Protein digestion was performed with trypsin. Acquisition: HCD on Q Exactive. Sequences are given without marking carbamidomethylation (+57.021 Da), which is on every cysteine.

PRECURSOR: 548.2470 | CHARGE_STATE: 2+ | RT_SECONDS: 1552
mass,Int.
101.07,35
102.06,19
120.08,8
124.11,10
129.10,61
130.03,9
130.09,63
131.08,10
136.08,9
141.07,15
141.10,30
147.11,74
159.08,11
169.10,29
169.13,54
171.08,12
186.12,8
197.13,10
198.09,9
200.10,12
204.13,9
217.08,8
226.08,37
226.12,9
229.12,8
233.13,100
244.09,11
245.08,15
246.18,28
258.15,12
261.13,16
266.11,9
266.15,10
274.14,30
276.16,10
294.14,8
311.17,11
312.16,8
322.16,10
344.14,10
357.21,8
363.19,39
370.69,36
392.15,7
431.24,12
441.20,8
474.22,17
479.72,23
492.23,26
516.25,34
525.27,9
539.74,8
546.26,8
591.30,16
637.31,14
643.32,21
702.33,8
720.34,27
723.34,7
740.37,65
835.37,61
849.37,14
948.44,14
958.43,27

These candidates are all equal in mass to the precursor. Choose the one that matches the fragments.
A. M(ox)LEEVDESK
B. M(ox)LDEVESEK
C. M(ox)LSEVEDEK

The peptide is M(ox)LDEVESEK (B). Count the b and y ions that match: 5 for A, 9 for B and 5 for C.

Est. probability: 99%
Assignments: 233.13 (a2); 147.11 (y1); 130.09 (y1-NH3); 129.10 (y1-H2O); 835.37 (y7); 363.19 (y3); 516.25 (p-CH4SO++); 720.34 (y6); 492.23 (y4); 102.06 (Imm-E); 474.22 (y4-H2O); 261.13 (b2); 591.30 (y5); 948.44 (y8); 258.15 (y2-H2O); 344.14 (int(DEV)); 197.13 (b2-CH4SO); 276.16 (y2); 539.74 (p-NH3++); 702.33 (y6-H2O); 312.16 (b3-CH4SO)